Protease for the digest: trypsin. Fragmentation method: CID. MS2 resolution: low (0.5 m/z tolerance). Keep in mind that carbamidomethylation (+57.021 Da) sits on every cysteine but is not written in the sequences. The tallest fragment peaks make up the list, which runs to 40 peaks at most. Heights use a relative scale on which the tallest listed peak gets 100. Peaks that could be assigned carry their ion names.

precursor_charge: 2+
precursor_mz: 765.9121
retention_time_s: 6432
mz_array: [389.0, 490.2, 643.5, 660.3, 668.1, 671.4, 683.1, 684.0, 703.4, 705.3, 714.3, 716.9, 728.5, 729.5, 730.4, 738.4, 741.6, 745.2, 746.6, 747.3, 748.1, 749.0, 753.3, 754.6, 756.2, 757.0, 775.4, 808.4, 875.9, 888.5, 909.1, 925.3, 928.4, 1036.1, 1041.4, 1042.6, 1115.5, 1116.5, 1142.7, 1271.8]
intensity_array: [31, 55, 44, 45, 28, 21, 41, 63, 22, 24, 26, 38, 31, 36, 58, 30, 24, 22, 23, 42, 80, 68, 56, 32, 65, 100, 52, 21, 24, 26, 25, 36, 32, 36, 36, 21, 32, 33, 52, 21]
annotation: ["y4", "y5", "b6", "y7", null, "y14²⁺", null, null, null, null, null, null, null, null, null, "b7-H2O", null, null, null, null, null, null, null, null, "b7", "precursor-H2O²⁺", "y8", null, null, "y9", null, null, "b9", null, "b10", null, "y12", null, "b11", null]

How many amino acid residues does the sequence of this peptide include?
The peptide has 15 residues.

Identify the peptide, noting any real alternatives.
#1 (ac)-M(ox)ILGGLIDGLTGANK (0.99)